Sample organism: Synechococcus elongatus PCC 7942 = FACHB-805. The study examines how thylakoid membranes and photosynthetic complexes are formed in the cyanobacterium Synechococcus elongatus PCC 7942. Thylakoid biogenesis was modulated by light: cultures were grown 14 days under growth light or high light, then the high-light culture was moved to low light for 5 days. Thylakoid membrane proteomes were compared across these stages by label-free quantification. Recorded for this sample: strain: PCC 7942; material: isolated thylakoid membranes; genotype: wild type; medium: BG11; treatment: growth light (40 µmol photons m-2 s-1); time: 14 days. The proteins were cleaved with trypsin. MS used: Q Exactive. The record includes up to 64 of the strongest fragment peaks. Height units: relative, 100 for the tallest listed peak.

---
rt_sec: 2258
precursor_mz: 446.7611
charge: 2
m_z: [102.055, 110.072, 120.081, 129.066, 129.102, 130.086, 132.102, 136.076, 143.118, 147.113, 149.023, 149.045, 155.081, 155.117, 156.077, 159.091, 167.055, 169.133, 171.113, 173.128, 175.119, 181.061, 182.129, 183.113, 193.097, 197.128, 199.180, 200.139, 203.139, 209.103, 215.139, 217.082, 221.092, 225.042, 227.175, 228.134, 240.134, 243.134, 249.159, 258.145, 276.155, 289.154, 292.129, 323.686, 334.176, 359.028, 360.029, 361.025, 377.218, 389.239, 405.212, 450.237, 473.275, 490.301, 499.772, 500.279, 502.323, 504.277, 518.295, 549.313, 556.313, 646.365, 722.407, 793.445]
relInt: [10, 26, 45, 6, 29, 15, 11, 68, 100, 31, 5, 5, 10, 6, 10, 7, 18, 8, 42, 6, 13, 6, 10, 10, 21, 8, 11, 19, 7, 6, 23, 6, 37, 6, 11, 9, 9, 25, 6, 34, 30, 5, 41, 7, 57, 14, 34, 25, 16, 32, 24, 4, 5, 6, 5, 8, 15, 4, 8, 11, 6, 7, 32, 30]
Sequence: VAGYLLEK - 0.99
Molecular formula: C42H69N9O12
Calculated mass: 891.5066 Da
Matched intensity: 54%
Bonds covered: 7 of 7
Specificity: one end was not made by the enzyme
Residues whose order the peaks leave open: none
Marked peaks: 102.055 is E immonium; 129.102 is y1-H2O; 130.086 is y1-NH3; 136.076 is Y immonium; 143.118 is a2; 147.113 is y1; 171.113 is b2; 200.139 is a3; 228.134 is b3; 258.145 is y2-H2O; 276.155 is y2; 292.129 is internal AGY; 334.176 is internal GYL; 389.239 is y3; 405.212 is internal AGYL; 502.323 is y4; 504.277 is b5; 722.407 is y6; 793.445 is y7